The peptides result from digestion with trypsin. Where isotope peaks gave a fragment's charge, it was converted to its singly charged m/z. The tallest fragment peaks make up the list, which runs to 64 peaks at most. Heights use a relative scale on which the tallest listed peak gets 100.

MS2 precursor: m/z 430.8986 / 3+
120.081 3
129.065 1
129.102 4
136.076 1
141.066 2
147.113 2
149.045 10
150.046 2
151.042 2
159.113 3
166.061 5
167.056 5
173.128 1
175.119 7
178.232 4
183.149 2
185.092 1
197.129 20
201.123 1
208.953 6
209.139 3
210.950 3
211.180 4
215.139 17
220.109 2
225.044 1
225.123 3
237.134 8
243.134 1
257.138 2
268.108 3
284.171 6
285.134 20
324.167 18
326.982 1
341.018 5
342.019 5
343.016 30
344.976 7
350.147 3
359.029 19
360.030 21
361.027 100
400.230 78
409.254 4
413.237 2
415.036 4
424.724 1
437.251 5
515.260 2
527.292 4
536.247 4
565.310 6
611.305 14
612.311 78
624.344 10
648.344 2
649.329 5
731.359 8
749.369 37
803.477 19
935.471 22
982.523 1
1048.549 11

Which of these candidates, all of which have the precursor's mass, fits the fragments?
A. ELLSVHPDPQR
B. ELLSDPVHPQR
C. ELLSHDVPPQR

ELLSVHPDPQR, listed as A. Compare the matched b and y ions: 9 for A, 6 for B and 6 for C.

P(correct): 0.99
Fragment assignments: 175.119 y1+, 400.230 y3+, 515.260 y4+, 612.311 y5+, 749.369 y6+, 424.724 y7++, 935.471 y8+, 1048.549 y9+, 243.134 b2+, 731.359 y6-H2O+, 225.123 b2-H2O+, 215.139 a2+, 324.167 SVH internal, 350.147 HPD internal, 437.251 LSVH internal